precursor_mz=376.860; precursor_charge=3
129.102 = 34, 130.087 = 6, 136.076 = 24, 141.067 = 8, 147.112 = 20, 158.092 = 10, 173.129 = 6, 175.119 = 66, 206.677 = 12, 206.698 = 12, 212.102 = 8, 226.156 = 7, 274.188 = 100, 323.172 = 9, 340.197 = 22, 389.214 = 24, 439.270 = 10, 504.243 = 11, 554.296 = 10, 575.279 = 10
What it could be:
- KPNVDADDVR [99%]
Modified residues: none; Theoretical neutral mass: 1127.5571 Da; Cleavages seen: 8 of 9; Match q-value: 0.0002; Precursor neutral mass: 1127.558 Da
Fragment annotation: 274.188 is y2, 175.119 is y1, 389.214 is y3, 340.197 is b3, 504.243 is y4, 575.279 is y5, 439.270 is b4, 158.092 is y1-NH3, 554.296 is b5, 323.172 is b3-NH3, 212.102 is PN internal, 226.156 is b2

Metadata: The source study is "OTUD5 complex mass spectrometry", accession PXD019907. The sample analysed here came from Homo sapiens. Affinity purification of Flag-tagged OTUD5 from nuclear extracts of a stable Hep3B cell line to identify interacting proteins, in particular E3 ubiquitin ligases. Experimental condition: strain: Hep3B; material: nuclear extract; genotype: stable Flag-OTUD5 overexpression; treatment: bait: Flag-OTUD5; medium: DMEM with 10% FBS; extract: anti-Flag M2 immunoprecipitation. Protein cleavage by trypsin. The instrument was Q Exactive HF, and the fragmentation method was HCD.